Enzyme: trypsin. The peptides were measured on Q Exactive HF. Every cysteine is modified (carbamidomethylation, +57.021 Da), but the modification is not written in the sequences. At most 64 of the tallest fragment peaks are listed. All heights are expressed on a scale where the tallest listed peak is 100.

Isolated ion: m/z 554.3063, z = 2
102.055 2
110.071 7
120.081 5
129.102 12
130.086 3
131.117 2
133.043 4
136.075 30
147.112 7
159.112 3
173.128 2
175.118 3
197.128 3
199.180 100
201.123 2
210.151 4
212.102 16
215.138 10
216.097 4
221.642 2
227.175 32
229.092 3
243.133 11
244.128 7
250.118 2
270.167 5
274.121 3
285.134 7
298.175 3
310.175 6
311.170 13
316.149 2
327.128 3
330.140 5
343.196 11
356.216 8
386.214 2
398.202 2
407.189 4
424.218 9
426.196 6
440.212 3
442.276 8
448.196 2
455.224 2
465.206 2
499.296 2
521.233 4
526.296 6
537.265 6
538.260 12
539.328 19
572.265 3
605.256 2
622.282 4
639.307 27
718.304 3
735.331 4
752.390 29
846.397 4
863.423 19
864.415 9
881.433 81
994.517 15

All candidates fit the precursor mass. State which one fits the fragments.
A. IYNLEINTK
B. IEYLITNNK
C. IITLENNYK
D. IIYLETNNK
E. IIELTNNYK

Select E (IIELTNNYK). b and y ions matched to peaks: 2 for A, 3 for B, 7 for C, 4 for D and 10 for E.

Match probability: 0.99
Matched peaks: 147.11 is y1, 310.18 is y2, 424.22 is y3, 538.26 is y4, 639.31 is y5, 752.39 is y6, 881.43 is y7, 994.52 is y8, 227.18 is b2, 356.22 is b3, 129.10 is y1-H2O, 130.09 is y1-NH3, 407.19 is y3-NH3, 521.23 is y4-NH3, 622.28 is y5-NH3, 863.42 is y7-H2O, 864.42 is y7-NH3, 199.18 is a2, 197.13 is internal LT-H2O, 215.14 is internal LT, 216.10 is internal TN, 229.09 is internal NN, 243.13 is internal IE, 330.14 is internal TNN, 102.06 is E immonium, 136.08 is Y immonium